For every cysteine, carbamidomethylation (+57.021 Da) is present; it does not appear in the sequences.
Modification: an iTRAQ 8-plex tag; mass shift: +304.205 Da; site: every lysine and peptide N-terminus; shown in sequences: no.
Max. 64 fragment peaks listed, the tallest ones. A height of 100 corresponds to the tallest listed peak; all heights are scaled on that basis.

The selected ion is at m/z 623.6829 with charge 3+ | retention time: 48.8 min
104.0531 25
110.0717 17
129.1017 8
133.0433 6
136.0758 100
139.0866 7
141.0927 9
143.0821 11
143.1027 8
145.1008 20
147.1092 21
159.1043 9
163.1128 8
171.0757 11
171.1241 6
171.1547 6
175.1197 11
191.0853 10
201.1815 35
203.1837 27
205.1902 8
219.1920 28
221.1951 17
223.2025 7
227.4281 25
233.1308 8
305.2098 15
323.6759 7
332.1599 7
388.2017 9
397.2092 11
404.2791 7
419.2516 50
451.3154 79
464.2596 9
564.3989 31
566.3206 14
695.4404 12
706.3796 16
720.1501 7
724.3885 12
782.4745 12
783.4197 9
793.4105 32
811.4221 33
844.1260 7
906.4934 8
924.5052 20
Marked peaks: 136.0758 imm(Y), 451.3154 y1, 419.2516 b1, 811.4221 b5, 793.4105 b5-H2O, 564.3989 y2, 104.0531 imm(M), 924.5052 b6, 706.3796 b4-H2O, 305.2098 cleaved tag, 566.3206 b2, 695.4404 y3, 724.3885 b4, 782.4745 y4, 464.2596 y5-H2O++, 906.4934 b6-H2O, 332.1599 internal SMI
Ranked matches:
1) NFGTSLYSMIK, high
Modified residues: only the fixed ones | Calculated mass: 1868.0327 Da | Error: -3.1 ppm | Share of listed intensity explained: 56% | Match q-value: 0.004 | Stretches of unproven order: G3-T4

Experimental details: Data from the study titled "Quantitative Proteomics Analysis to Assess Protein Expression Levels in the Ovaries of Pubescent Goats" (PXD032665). Organism(s): Capra hircus. Sample details: strain: Anhui white goat; material: ovary; itraq mix: prepubertal and pubertal ovaries. The sample was digested using trypsin. Spectra were acquired on Q Exactive HF.